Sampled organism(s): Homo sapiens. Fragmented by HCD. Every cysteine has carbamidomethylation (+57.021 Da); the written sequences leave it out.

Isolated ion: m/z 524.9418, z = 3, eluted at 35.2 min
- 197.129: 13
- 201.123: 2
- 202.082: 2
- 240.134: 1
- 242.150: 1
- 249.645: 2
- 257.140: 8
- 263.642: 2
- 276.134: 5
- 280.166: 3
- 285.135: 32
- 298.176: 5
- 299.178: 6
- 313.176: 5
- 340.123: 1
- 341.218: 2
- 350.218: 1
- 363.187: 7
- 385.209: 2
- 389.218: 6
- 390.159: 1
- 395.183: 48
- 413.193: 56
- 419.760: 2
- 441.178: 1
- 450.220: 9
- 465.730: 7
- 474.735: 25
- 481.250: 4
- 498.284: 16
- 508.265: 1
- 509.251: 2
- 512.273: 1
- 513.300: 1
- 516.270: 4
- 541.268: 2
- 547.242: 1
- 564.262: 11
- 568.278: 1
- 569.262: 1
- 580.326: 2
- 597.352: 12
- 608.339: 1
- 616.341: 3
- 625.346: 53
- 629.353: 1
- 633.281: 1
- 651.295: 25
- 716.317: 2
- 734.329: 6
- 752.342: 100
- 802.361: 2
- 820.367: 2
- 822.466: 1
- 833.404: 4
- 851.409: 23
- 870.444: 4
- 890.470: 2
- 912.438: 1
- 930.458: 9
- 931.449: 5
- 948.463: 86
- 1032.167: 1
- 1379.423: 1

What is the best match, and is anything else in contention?
HFQLVPVTSNSSEK
Confidence: confident

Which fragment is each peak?
197.129 is int. VP, 201.123 is int. VT, 202.082 is int. SN, 242.150 is int. QL, 257.140 is a2, 263.642 is b4 2+, 276.134 is int. FQ, 280.166 is int. PVT-H2O, 285.135 is b2, 298.176 is int. PVT, 313.176 is b5 2+, 341.218 is int. QLV, 363.187 is y3, 385.209 is int. PVTS, 389.218 is int. FQL, 390.159 is int. TSNS, 395.183 is b3-H2O, 413.193 is b3, 450.220 is y4, 465.730 is y9-H2O 2+, 474.735 is y9 2+, 508.265 is b4-H2O, 509.251 is b4-NH3, 564.262 is y5, 597.352 is a5, 625.346 is b5, 633.281 is y6-H2O, 651.295 is y6, 734.329 is y7-H2O, 752.342 is y7, 833.404 is y8-H2O, 851.409 is y8, 930.458 is y9-H2O, 948.463 is y9

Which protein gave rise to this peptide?
U3 small nucleolar RNA-associated protein 4 homolog (UTP4, Q969X6), residues 262 to 275.

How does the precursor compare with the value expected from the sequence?
By calculation the m/z is 524.9387, which means an error of +5.8 ppm.

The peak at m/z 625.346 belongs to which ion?
m/z 625.346: b5, the first 5 residues (HFQLV), charge 1+.

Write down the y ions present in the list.
y3, y4, y5, y6, y7, y8 and y9.